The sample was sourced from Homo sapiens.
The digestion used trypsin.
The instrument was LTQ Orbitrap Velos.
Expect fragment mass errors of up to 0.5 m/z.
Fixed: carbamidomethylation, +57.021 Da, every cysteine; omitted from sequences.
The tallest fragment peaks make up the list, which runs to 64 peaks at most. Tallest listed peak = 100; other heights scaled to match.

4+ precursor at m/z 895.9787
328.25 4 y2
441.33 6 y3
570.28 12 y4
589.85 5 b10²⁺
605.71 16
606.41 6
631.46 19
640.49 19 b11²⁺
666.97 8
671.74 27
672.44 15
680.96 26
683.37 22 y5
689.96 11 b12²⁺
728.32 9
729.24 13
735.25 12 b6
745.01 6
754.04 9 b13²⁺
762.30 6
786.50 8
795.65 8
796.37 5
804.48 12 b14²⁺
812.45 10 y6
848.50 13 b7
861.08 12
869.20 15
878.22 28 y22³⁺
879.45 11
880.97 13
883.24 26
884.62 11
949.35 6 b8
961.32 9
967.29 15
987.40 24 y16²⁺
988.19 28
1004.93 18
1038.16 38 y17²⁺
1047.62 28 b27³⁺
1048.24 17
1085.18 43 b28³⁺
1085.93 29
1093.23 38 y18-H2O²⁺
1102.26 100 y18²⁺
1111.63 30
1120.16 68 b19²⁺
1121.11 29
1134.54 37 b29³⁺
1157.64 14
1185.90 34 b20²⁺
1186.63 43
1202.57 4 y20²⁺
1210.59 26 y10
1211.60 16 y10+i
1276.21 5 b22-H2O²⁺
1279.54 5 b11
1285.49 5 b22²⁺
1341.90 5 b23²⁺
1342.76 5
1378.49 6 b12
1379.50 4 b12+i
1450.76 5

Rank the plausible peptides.
IASHYYITNDTVQTYNQLLK[Label:2H(4)]PTLSEIELFR[Label:13C(6)] [near certain]

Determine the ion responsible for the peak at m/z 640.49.
mz=640.49; ion=b11²⁺; description=the first 11 residues (IASHYYITNDT), charge 2+

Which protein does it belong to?
U5 small nuclear ribonucleoprotein 200 kDa helicase (SNRNP200, O75643), residues 987 to 1016.